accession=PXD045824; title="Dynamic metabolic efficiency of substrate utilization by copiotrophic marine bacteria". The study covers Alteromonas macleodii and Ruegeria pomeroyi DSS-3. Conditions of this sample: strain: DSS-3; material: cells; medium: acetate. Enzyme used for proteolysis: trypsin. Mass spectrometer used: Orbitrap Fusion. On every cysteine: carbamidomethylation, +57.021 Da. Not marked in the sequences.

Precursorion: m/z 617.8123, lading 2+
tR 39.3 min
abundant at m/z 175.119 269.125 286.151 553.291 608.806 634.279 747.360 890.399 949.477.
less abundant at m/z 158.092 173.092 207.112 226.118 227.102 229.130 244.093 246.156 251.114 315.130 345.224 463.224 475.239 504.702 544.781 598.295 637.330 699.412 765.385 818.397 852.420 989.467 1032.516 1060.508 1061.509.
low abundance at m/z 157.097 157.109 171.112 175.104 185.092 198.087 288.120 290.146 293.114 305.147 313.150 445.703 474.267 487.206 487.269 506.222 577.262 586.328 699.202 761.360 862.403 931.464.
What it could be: {"ERPSQYEVAR": 0.99}
Mods: none
Molecular formula: C52H83N17O18
Calculated monoisotopic mass: 1233.6102 Da
Precursor error: -0.1 ppm
Cleavages seen: 9 of 9
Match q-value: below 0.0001
Organism: Ruegeria pomeroyi
Stretches of unproven order: none
Fragment annotation: y8 (949.48) | b2-NH3 (269.13) | y1 (175.12) | parent-H2O++ (608.81) | y9++ (553.29) | b2 (286.15) | b7 (890.40) | y3 (345.22) | y2-NH3 (229.13) | y8++ (475.24) | y7 (852.42) | y5 (637.33) | b8 (989.47) | y9-NH3++ (544.78) | b9 (1060.51) | y1-NH3 (158.09) | a9 (1032.52) | y6 (765.39) | b5 (598.30) | y2 (246.16) | PSQ internal (313.15) | y8-H2O (931.46) | b7++ (445.70) | VA internal (171.11) | a7 (862.40) | y4 (474.27) | b6 (761.36) | YE internal (293.11) | PS internal (185.09) | PS-CO internal (157.10) | y1-H2O (157.11)
Probable co-eluting peptide: TADQAIGASEDR/2 at m/z 617.29, with b2 (173.09) | b3 (288.12) | y2 (290.15) | y4 (506.22) | y6 (634.28) | y7 (747.36) | y8 (818.40)